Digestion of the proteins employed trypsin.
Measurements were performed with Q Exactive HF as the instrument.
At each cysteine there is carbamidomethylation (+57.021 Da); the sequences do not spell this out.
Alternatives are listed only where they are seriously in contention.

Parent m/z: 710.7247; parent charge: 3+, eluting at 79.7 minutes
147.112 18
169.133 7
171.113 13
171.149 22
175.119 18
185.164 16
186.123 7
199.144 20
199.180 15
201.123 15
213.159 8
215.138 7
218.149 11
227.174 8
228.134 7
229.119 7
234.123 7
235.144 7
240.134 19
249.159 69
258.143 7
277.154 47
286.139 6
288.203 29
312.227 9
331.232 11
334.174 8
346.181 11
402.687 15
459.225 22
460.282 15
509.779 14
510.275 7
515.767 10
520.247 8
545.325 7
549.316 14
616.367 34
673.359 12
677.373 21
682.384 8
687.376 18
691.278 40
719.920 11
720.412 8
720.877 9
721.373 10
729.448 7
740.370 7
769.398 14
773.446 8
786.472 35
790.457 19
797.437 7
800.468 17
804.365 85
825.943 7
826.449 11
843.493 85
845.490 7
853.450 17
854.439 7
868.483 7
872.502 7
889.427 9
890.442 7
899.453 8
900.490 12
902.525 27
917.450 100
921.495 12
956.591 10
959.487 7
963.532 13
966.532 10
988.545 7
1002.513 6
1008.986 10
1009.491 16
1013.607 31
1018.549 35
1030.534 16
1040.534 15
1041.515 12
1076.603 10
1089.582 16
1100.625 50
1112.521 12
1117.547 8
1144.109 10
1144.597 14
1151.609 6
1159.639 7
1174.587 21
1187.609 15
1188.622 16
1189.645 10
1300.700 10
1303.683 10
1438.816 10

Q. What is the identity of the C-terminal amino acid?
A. Lysine, written K.

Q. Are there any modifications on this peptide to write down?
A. Yes. Mods: oxidation on M2.

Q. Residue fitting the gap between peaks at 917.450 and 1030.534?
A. Peak-to-peak difference 113.084; matches leucine or isoleucine (L/I), residue mass 113.084.

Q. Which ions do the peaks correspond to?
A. 147.112 is y1, 218.149 is y2, 331.232 is y3, 460.282 is y4, 616.367 is y6, 729.448 is y7, 786.472 is y8, 843.493 is y9, 956.591 is y10, 1013.607 is y11, 1100.625 is y12, 691.278 is b6, 804.365 is b7, 402.687 is b7²⁺, 917.450 is b8, 459.225 is b8²⁺, 1030.534 is b9, 515.767 is b9²⁺, 1117.547 is b10, 1174.587 is b11, 201.123 is y2-NH3, 740.370 is b7-CH4SO, 853.450 is b8-CH4SO, 899.453 is b8-H2O, 966.532 is b9-CH4SO, 228.134 is int. GLG, 240.134 is int. ISG-H2O, 258.143 is int. ISG, 286.139 is int. GVE

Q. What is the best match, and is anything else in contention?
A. RM(+15.99)ANSDILISGLGGLGVEIAK
Reliability: almost certain
Likely co-fragmented peptide: LGYVCPHDVAPMLQQFVR/3 at m/z 710.69, with 171.113 is b2, 175.119 is y1, 334.174 is b3, 549.316 is y4, 677.373 is y5, 790.457 is y6, 921.495 is y7, 1018.549 is y8, 1089.582 is y9, 1112.521 is b10, 1303.683 is y11